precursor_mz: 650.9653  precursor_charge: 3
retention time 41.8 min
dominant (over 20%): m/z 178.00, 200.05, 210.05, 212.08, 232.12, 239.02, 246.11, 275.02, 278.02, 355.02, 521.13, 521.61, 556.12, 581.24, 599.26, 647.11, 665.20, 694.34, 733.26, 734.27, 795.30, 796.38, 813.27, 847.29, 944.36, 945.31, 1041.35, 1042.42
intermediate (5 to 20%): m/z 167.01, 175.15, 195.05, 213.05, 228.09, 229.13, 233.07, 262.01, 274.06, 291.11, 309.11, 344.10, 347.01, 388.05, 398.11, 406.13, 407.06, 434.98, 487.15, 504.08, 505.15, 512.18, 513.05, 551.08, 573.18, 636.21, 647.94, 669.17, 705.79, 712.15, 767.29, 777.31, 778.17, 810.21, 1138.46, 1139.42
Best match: HTC[Carbamidomethyl]ISITPPPNPC[Carbamidomethyl]EN[Deamidated]GR
Match confidence: secure, 98%
PTMs: carbamidomethylation on C3, carbamidomethylation on C13 and deamidation on N15; Calculated mass: 1949.8724 Da; Share of listed intensity explained: 48%; Neutral mass: 1949.874 Da; Residues the ladder does not order: H1-T2, I6-T7, C13-E14
Peaks accounted for: [(175.15, "y1"), (232.12, "y2"), (347.01, "y3"), (636.21, "y5"), (733.26, "y6"), (847.29, "y7"), (944.36, "y8"), (1041.35, "y9"), (521.13, "y9++"), (1138.46, "y10"), (777.31, "y14++"), (239.02, "b2"), (200.05, "b3++"), (512.18, "b4"), (599.26, "b5"), (813.27, "b7"), (504.08, "b9++"), (581.24, "b5-H2O"), (694.34, "b6-H2O"), (734.27, "y6 iso1"), (945.31, "y8 iso1"), (1042.42, "y9 iso1"), (1139.42, "y10 iso1")]

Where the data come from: Enzymatic digestion was performed using trypsin. Which fragmentation method? HCD. MS2 resolution: low (0.5 m/z tolerance).